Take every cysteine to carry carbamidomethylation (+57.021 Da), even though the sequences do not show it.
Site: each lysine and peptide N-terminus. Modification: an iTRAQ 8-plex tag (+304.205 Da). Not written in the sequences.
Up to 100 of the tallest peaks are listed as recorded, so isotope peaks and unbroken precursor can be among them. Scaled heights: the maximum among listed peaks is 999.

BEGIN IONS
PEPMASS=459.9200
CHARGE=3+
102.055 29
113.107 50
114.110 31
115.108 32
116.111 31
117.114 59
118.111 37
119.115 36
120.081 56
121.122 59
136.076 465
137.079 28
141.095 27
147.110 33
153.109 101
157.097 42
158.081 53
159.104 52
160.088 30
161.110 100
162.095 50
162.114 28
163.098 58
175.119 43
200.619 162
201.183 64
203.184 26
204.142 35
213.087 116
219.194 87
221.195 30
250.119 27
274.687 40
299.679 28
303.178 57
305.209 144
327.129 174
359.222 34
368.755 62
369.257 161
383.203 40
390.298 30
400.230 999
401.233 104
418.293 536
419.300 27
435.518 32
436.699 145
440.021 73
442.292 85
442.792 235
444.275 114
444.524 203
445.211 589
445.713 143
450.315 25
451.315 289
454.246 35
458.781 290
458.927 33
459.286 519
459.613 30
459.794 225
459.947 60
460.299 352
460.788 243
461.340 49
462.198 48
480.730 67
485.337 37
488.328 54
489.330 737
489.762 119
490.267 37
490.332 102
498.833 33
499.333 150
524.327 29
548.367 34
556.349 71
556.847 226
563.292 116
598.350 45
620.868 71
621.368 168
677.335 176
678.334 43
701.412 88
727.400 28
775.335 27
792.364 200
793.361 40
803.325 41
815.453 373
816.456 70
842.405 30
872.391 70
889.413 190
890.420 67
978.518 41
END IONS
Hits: {"LAPDNYPGAR": "99%"}
Precursor error: +1.9 ppm
Share of listed intensity explained: 54%
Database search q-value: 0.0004
From protein: Photosystem I assembly protein Ycf3 (ycf3, A0T0D3)
Protein positions: 146-155
Species: Phaeodactylum tricornutum
Neutral mass: 1376.738 Da
Residues whose order the peaks leave open: G8-A9
Peak identities:
ion	m/z
tag reporter	113.11
tag reporter	114.11
tag reporter	115.11
tag reporter	116.11
tag reporter	117.11
tag reporter	118.11
tag reporter	119.12
tag reporter	121.12
Imm-Y	136.08
Imm-Y isotope	137.08
y1	175.12
y4^2	200.62
internal PD	213.09
y3	303.18
internal PDN	327.13
y4-NH3	383.20
a1	390.30
y4	400.23
y4 isotope	401.23
b1	418.29
b1 isotope	419.30
y8-NH3^2	436.70
y8^2	445.21
y8^2 isotope	445.71
precursor-NH3^3	454.25
y9^2	480.73
b2	489.33
b2 isotope	490.33
y5	563.29
y6	677.34
y6 isotope	678.33
b4	701.41
y7-NH3	775.34
y7	792.36
y7 isotope	793.36
b5	815.45
b5 isotope	816.46
y8-NH3	872.39
y8	889.41
y8 isotope	890.42
b6	978.52

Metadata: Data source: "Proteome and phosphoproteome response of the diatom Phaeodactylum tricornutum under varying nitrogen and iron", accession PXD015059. This sample is of Phaeodactylum tricornutum origin. Recorded for this sample: material: cells. The protease here was trypsin. Tandem mass spectra were obtained on LTQ Orbitrap Velos.